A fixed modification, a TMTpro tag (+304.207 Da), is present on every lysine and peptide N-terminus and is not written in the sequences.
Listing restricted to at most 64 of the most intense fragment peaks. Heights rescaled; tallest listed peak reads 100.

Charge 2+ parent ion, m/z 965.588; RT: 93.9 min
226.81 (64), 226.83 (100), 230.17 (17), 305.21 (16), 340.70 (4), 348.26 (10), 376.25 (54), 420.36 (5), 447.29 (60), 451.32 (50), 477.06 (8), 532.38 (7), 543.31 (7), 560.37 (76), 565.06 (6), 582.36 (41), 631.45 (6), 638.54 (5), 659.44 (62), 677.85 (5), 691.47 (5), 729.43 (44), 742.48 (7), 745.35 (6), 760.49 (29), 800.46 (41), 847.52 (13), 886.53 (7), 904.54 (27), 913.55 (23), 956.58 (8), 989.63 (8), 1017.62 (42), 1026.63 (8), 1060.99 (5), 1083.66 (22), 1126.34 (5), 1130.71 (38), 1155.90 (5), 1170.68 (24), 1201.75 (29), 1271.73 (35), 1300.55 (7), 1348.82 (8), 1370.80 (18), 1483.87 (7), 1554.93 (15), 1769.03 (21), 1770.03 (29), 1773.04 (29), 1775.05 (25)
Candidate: AALVTSGLLAFMK
Estimated probability: 99%
Chemical formula: C77[13C]14H154N16[15N]4O22S
Intensity explained: 70%
Cleavages seen: 12 of 12
Species: Bdellovibrio bacteriovorus
Measured neutral mass: 1929.161 Da
Order taken from the database: none
Peaks accounted for:
226.81 64 ?
226.83 100 ?
230.17 17 ?
305.21 16 whole tag
340.70 4 ?
348.26 10 a1
376.25 54 b1
420.36 5 ?
447.29 60 b2
451.32 50 y1
477.06 8 ?
532.38 7 a3
543.31 7 ?
560.37 76 b3
565.06 6 ?
582.36 41 y2
631.45 6 a4
638.54 5 ?
659.44 62 b4
677.85 5 ?
691.47 5 ?
729.43 44 y3
742.48 7 b5-H2O
745.35 6 ?
760.49 29 b5
800.46 41 y4
847.52 13 b6
886.53 7 b7-H2O
904.54 27 b7
913.55 23 y5
956.58 8 parent-H2O++
989.63 8 a8
1017.62 42 b8
1026.63 8 y6
1060.99 5 ?
1083.66 22 y7
1126.34 5 ?
1130.71 38 b9
1155.90 5 ?
1170.68 24 y8
1201.75 29 b10
1271.73 35 y9
1300.55 7 ?
1348.82 8 b11
1370.80 18 y10
1483.87 7 y11
1554.93 15 y12
1769.03 21 ?
1770.03 29 ?
1773.04 29 ?
1775.05 25 ?

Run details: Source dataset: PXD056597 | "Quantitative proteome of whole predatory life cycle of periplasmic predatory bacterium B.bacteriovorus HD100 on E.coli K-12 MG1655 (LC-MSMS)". Biological source: Bdellovibrio bacteriovorus HD100. Experimental condition: strain: HD100 and K-12 MG1655; material: cell pellet; genotype: wild type; medium: Ca/HEPES buffer. Cleaved with trypsin. Spectra were acquired on Orbitrap Fusion Lumos.